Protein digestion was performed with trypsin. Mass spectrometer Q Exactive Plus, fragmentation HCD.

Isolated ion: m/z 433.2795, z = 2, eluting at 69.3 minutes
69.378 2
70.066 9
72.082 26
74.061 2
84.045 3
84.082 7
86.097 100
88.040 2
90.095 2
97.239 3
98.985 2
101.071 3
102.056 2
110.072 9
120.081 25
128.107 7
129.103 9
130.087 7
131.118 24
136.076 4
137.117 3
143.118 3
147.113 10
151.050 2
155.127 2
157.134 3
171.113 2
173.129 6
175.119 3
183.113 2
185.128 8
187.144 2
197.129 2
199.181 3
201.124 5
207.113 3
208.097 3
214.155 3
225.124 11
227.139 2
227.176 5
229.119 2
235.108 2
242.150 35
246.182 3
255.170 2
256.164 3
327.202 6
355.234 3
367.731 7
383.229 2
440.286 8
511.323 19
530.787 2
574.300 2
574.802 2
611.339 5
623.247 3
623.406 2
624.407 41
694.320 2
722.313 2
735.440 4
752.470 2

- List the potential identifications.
  LQLALAAR(+10)
Probability: 0.99
Alternatives: nothing close

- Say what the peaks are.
  86.097 imm L/I, 624.407 y(6), 242.150 b(2), 511.323 y(5), 225.124 b(2)-NH3, 440.286 y(4), 185.128 y(1), 327.202 y(3), 735.440 y(7)-NH3, 101.071 imm Q, 214.155 a(2), 84.045 imm Q-NH3, 355.234 b(3), 256.164 y(2), 752.470 y(7)

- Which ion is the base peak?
  The ion imm L/I gives the peak at m/z 86.097; it corresponds to the immonium ion of leucine or isoleucine.

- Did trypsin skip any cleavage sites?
  None.